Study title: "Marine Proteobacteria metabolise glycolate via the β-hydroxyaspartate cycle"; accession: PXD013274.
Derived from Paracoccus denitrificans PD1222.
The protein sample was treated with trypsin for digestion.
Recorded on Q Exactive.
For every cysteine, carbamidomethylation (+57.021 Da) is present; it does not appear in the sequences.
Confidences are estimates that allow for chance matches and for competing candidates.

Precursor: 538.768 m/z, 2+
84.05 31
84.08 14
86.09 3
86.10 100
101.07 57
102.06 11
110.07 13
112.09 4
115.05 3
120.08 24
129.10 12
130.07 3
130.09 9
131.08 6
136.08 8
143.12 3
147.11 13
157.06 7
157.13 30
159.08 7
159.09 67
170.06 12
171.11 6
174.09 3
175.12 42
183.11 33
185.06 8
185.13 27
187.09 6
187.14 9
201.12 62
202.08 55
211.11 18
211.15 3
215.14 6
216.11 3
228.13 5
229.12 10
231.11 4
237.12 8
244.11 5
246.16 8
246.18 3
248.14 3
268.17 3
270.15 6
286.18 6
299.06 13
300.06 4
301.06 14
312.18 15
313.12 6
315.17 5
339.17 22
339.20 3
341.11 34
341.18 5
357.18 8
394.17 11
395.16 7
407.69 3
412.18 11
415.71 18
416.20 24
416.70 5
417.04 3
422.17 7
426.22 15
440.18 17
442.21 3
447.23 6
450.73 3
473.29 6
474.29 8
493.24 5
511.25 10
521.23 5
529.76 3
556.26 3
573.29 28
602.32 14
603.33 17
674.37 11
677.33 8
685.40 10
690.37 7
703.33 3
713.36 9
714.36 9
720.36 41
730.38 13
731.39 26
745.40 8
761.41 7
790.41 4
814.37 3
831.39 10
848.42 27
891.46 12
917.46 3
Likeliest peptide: EVQFFNHR
Assignment confidence: 99%
PTMs: none; Formula: C49H69N15O13; Intensity explained: 35%; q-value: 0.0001; Protein: Sulfotransferase (Pden_2009, A1B3K7); Protein positions: 44-51; Precursor neutral mass: 1075.521 Da; Residues whose order the peaks leave open: E1-V2
Ion assignments:
imm. E-H2O	84.05
imm. Q	101.07
a1	102.06
imm. H	110.07
imm. R-NH3	112.09
imm. F	120.08
y1	175.12
a2	201.12
b2-H2O	211.11
b2	229.12
y2	312.18
b3-H2O	339.17
b3	357.18
y6-NH3++	416.20
y3	426.22
precursor-H2O++	529.76
y4-NH3	556.26
y4	573.29
y5-NH3	703.33
y5	720.36
y6-NH3	831.39
y6	848.42